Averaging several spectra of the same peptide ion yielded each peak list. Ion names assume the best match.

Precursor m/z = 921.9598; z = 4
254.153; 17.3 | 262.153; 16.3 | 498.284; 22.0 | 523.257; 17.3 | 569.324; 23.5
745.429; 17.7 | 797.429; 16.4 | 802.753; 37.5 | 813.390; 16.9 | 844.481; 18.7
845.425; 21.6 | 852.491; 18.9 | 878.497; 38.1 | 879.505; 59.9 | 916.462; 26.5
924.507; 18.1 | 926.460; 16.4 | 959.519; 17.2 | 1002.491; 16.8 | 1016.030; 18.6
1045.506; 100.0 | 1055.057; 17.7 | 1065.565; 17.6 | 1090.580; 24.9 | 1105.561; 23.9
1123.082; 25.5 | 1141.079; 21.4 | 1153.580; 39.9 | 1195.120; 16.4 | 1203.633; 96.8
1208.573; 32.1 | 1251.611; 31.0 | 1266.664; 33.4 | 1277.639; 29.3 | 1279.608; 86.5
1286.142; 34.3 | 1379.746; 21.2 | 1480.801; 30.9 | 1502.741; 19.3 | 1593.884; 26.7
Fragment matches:
y2	262.153
y4	498.284
y5	569.324
y8	924.507
y10	1153.580
y11	1266.664
y12	1379.746
y13	1480.801
y14	1593.884
y19 2+	1055.057
y20 2+	1090.580
y22 2+	1203.633
y22 3+	802.753
b7	845.425
b8	916.462
b9	1045.506
b9 2+	523.257
b10	1208.573
b11	1279.608
y22-NH3 2+	1195.120
a11	1251.611
Ranking:
1. LSREEVMAEYAPEAGEDTILTLLNDNQLAHVSR	99%
PTMs: none; Elemental formula: C157H254N44O56S; Backbone bonds with an ion: 16 of 32

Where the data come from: Organism: Escherichia coli. The fragments were produced by HCD.